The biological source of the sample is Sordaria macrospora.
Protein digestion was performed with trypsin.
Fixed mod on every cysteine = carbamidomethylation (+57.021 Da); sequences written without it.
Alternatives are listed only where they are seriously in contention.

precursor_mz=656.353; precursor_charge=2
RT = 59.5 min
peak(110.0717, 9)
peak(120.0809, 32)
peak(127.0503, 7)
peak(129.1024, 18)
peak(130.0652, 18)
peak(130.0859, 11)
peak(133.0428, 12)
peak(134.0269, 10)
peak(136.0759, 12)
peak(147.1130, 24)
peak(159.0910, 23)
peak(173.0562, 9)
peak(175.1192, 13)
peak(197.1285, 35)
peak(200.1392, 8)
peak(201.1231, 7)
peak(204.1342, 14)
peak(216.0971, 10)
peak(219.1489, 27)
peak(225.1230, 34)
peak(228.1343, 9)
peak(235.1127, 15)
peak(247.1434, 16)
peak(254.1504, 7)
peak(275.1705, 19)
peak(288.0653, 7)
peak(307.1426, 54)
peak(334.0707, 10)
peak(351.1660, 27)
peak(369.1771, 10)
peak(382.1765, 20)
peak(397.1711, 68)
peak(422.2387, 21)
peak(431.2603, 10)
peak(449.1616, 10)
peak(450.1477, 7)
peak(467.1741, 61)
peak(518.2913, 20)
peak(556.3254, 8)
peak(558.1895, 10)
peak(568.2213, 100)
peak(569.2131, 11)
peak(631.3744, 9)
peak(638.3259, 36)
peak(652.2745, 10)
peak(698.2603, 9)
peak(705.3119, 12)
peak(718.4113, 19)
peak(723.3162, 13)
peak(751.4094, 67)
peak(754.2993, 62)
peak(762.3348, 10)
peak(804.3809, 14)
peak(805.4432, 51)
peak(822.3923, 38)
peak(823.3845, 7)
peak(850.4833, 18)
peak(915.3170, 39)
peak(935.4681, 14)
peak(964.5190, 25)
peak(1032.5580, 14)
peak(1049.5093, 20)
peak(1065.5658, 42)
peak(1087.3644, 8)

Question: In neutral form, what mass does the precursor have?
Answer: (m/z − 1.00728) × 2 = 1310.691 Da.

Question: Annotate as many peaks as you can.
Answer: 175.1192 [y1], 638.3259 [y5], 751.4094 [y6], 850.4833 [y7], 964.5190 [y8], 1065.5658 [y9], 247.1434 [b2], 219.1489 [a2], 120.0809 [F immonium], 136.0759 [Y immonium]

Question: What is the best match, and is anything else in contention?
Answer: VFTNVLSNYVR (90%)

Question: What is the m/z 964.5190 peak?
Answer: mz=964.5190; ion=y8; description=the last 8 residues (NVLSNYVR), charge 1+

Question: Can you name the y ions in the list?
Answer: y1, y5, y6, y7, y8 and y9.

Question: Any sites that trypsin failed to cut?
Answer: Zero missed sites.